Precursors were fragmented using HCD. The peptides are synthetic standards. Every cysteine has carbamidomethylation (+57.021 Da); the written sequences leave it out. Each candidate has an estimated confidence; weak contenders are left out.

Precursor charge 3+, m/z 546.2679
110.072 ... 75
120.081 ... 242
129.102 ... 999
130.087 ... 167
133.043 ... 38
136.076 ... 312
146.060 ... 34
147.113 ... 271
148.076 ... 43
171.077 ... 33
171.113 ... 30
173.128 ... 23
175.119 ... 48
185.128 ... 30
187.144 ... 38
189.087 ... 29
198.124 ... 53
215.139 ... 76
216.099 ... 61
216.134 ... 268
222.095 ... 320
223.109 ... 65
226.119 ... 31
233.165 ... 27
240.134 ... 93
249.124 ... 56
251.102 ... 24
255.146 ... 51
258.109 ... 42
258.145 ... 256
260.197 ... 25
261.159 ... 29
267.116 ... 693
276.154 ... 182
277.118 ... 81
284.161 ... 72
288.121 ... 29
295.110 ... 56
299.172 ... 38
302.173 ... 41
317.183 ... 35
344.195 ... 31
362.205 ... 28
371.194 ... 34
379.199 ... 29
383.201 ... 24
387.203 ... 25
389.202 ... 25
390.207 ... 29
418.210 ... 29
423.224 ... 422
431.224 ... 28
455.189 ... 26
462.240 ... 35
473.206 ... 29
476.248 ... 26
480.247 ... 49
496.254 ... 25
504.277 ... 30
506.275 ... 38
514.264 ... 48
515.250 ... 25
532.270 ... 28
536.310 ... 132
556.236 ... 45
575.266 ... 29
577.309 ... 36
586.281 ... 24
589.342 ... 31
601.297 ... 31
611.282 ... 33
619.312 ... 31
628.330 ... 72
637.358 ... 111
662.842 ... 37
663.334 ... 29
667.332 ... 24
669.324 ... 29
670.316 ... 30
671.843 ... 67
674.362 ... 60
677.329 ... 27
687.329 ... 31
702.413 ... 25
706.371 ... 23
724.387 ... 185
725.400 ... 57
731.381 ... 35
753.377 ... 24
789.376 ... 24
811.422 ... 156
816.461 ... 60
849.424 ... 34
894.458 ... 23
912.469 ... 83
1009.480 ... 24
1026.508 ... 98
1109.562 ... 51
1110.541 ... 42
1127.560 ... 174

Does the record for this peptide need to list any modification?
Modifications to report: none.

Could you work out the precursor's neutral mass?
Neutral mass: 1635.782 Da; formula: (m/z − 1.00728) × 3.

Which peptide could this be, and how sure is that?
MYSKTNTSSTIFEK
Conf.: 0.99

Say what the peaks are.
147.113 y1+ +K; 276.154 y2+ +E; 423.224 y3+ +F; 536.310 y4+ +I; 637.358 y5+ +T; 724.387 y6+ +S; 811.422 y7+ +S; 912.469 y8+ +T; 1026.508 y9+ +N; 1127.560 y10+ +T; 628.330 y11++ +K; 671.843 y12++ +S; 753.377 y13++ +Y; 295.110 b2+ +MY; 611.282 b5+ +SKT; 129.102 y1-H2O+; 130.087 y1-NH3+; 258.145 y2-H2O+; 706.371 y6-H2O+; 894.458 y8-H2O+; 1009.480 y9-NH3+; 1109.562 y10-H2O+; 1110.541 y10-NH3+; 662.842 y12-H2O++; 663.334 y12-NH3++; 267.116 a2+; 171.077 int. TS-H2O; 187.144 int. TI-CO; 189.087 int. TS; 198.124 int. SK-H2O; 215.139 int. TI; 216.099 int. TN; 216.134 int. SK; 223.109 int. YS-CO; 233.165 int. IF-CO; 249.124 int. FE-CO; 251.102 int. YS; 261.159 int. IF; 277.118 int. FE; 284.161 int. STI-H2O; 299.172 int. SKT-H2O; 302.173 int. STI; 317.183 int. SKT; 344.195 int. KTN; 362.205 int. TIF; 379.199 int. YSK; 389.202 int. SSTI; 431.224 int. SKTN; 480.247 int. YSKT; 120.081 F immonium; 136.076 Y immonium